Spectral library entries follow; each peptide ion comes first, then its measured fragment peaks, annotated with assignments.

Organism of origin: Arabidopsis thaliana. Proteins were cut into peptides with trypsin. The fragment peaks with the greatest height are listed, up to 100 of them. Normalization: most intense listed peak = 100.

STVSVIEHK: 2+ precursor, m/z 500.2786
(143.082, 21%), (147.113, 19%) [y1], (147.535, 11%), (157.313, 12%), (166.413, 13%), (173.129, 12%), (187.109, 13%) [VS internal], (189.087, 19%) [b2],
(200.140, 19%), (246.182, 17%), (256.387, 16%), (258.829, 13%), (284.170, 31%) [y2], (370.058, 17%), (380.192, 21%) [IEH internal], (402.621, 18%),
(504.183, 23%), (550.885, 22%), (625.365, 27%) [y5], (712.401, 100%) [y6], (772.403, 25%), (811.468, 30%) [y7]
Conf.: firm, 99%

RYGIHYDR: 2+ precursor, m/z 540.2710
(140.081, 2%), (147.111, 3%), (157.107, 7%) [y1-H2O], (158.092, 6%) [y1-NH3], (166.062, 3%), (175.118, 100%) [y1], (179.885, 2%), (182.969, 2%),
(201.121, 4%), (213.085, 3%), (233.128, 6%), (253.012, 2%), (260.140, 3%), (275.148, 7%), (301.125, 4%), (303.145, 3%) [b2-NH3],
(314.169, 8%) [b5^2], (318.144, 3%), (322.189, 4%), (331.208, 17%), (372.062, 4%), (436.181, 7%) [y3-NH3], (445.254, 8%), (446.235, 3%),
(453.212, 7%) [y3], (454.711, 4%), (462.282, 16%) [a4], (473.251, 6%) [b4-NH3], (490.275, 18%) [b4], (504.106, 5%), (510.752, 15%), (523.252, 5%),
(531.759, 95%) [precursor-NH3^2], (590.268, 14%) [y4], (599.341, 16%) [a5], (610.311, 7%) [b5-NH3], (616.332, 6%), (627.336, 28%) [b5], (660.367, 6%), (708.310, 4%),
(746.380, 6%), (754.344, 5%), (760.372, 21%) [y6], (762.403, 4%), (808.414, 6%), (816.434, 5%), (833.447, 8%), (888.401, 26%) [b7-NH3],
(905.418, 92%) [b7], (923.436, 54%) [y7], (959.677, 5%), (1020.487, 12%), (1088.458, 5%)
Conf.: firm, 99%

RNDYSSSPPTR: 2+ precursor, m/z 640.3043
(157.109, 4%) [y1-H2O], (175.119, 25%) [y1], (226.128, 4%), (254.125, 3%) [b2-NH3], (271.149, 3%) [b2], (297.163, 4%), (313.186, 6%), (341.217, 20%),
(356.193, 3%) [y3-NH3], (369.150, 6%) [b3-NH3], (386.177, 44%) [b3], (400.045, 3%), (410.237, 4%), (441.177, 12%), (453.244, 25%) [y4-NH3], (456.991, 3%),
(470.270, 12%) [y4], (612.350, 3%), (618.301, 5%), (623.287, 4%), (631.790, 100%) [precursor-NH3^2], (731.362, 4%) [y7], (765.304, 4%), (782.337, 12%) [a7],
(792.318, 8%) [b7-H2O], (810.337, 39%) [b7], (894.433, 48%) [y8], (1010.462, 5%), (1105.488, 11%) [b10], (1123.499, 26%) [y10], (1220.553, 11%)
Conf.: firm, 99%

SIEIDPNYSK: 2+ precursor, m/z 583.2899
(147.112, 4%) [y1], (171.076, 1%), (171.112, 2%), (173.128, 100%) [a2], (174.972, 10%), (175.118, 10%), (177.101, 3%), (183.113, 2%) [b2-H2O],
(185.091, 2%), (187.143, 2%), (197.127, 13%), (199.180, 9%), (201.122, 29%) [b2], (207.114, 2%), (209.139, 2%), (212.102, 10%) [PN internal],
(213.083, 2%), (215.138, 16%) [IE-CO internal], (217.649, 1%), (223.045, 17%), (225.122, 4%) [IE-H2O internal], (226.118, 2%), (227.174, 2%), (234.144, 4%) [y2],
(237.133, 2%), (243.131, 3%) [IE internal], (244.166, 1%), (256.167, 2%), (261.061, 2%), (270.108, 2%), (286.099, 1%), (293.086, 8%),
(294.180, 2%), (299.132, 2%), (304.656, 2%) [y5^2], (308.159, 2%), (311.098, 2%), (312.155, 2%) [b3-H2O], (327.131, 2%) [DPN internal], (330.167, 12%) [b3],
(335.666, 2%), (375.166, 3%) [PNY internal], (397.205, 10%) [y3], (407.236, 2%), (408.226, 4%), (415.206, 2%), (455.261, 2%), (462.194, 4%) [PNYS internal],
(511.247, 3%) [y4], (537.262, 8%), (555.290, 3%), (565.258, 3%), (585.369, 4%), (590.288, 4%) [y5-H2O], (591.272, 2%) [y5-NH3], (608.301, 100%) [y5],
(650.307, 11%), (668.311, 13%), (705.322, 2%) [y6-H2O], (723.326, 25%) [y6], (749.379, 2%), (763.435, 35%), (767.382, 10%), (804.426, 3%),
(819.351, 3%), (836.413, 23%) [y7], (927.522, 3%), (947.445, 10%) [y8-H2O], (951.498, 3%), (963.404, 9%), (965.451, 53%) [y8]
Conf.: firm, 99%

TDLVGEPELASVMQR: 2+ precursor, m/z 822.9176
(147.114, 1%), (159.091, 2%), (173.129, 1%), (175.119, 4%) [y1], (175.382, 1%), (185.165, 5%) [LV-CO internal], (187.072, 2%) [GE internal], (188.069, 1%),
(198.483, 1%), (200.549, 1%), (201.124, 2%) [DL-CO internal], (213.086, 1%), (213.160, 3%) [LV internal], (217.082, 11%) [b2], (228.133, 2%), (229.118, 1%) [DL internal],
(242.150, 1%), (258.108, 2%), (286.139, 1%) [VGE internal], (302.171, 3%) [a3], (325.763, 1%), (330.169, 26%) [b3], (340.185, 1%) [PEL internal], (366.851, 2%),
(391.198, 2%), (392.198, 2%), (399.223, 2%) [LVGE internal], (401.243, 4%) [a4], (403.147, 2%), (414.185, 2%), (429.234, 3%) [b4], (434.220, 3%) [y3],
(486.265, 2%), (502.217, 3%), (505.284, 2%), (515.773, 5%) [y9^2], (516.234, 4%), (533.290, 2%) [y4], (574.808, 2%), (597.290, 3%) [b6-H2O],
(615.298, 5%) [b6], (620.315, 6%) [y5], (691.355, 8%) [y6], (804.437, 7%) [y7], (809.445, 2%), (888.892, 2%), (1030.535, 100%) [y9], (1159.577, 12%) [y10],
(1198.602, 3%) [y11-H2O], (1216.600, 54%) [y11], (1315.671, 7%) [y12]
Conf.: firm, 99%